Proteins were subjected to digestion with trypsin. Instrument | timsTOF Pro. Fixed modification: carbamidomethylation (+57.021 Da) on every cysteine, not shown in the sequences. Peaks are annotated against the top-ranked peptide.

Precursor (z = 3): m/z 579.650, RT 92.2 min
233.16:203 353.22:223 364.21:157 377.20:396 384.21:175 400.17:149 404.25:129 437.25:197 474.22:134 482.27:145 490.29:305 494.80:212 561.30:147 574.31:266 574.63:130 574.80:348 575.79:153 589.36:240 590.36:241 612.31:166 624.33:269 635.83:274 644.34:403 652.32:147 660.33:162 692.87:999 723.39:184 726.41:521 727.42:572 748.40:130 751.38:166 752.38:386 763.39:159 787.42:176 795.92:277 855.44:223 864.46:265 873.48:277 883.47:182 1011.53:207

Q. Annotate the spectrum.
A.
mz,ion
377.20,y3 +TEK
490.29,y4 +L
589.36,y5 +V
726.41,y6 +H
873.48,y7 +F
437.25,y7++
644.34,y10++ +WDL
692.87,y11++ +P
353.22,b3 +(-17.03)-QLK
751.38,b6 +PWD
864.46,b7 +L
1011.53,b8 +F
574.80,b9++ +H
624.33,b10++ +V
795.92,b13++ +LTE
635.83,y10-NH3++
748.40,y12-NH3++
384.21,FHV internal

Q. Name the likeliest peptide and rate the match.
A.
1) (-17.03)-QLKPWDLFHVLTEK (near certain)

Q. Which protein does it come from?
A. non-specific serine/threonine protein kinase (EDS130_LOCUS2636, A0A813PMR9, Adineta ricciae), residues 855 to 868; it is shared, with other genes numbering 9.